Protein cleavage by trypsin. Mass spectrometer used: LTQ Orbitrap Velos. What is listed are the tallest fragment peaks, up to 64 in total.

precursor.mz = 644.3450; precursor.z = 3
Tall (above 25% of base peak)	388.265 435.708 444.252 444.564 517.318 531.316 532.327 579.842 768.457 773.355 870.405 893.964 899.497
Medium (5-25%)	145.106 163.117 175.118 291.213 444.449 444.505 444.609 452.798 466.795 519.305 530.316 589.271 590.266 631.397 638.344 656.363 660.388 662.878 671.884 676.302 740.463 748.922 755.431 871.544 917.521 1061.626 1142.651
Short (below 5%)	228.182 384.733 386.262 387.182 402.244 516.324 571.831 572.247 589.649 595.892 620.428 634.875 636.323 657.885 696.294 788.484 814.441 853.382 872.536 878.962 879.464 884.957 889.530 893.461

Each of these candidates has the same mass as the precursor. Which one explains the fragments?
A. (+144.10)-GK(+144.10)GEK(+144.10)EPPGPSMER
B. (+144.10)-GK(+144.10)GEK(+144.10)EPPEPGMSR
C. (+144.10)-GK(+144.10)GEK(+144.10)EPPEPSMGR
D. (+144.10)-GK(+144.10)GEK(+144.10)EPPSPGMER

Choice D, (+144.10)-GK(+144.10)GEK(+144.10)EPPSPGMER.

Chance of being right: 90%
Ions assigned:
175.118 → y1
589.271 → y5
676.302 → y6
773.355 → y7
387.182 → y7²⁺
870.405 → y8
435.708 → y8²⁺
636.323 → y10²⁺
660.388 → b4
466.795 → b5²⁺
1061.626 → b6
531.316 → b6²⁺
579.842 → b7²⁺
671.884 → b9²⁺
748.922 → b11²⁺
814.441 → b12²⁺
878.962 → b13²⁺
572.247 → y5-NH3
853.382 → y8-NH3
662.878 → b9-H2O²⁺
638.344 → precursor-H2O³⁺
879.464 → b13²⁺ 13C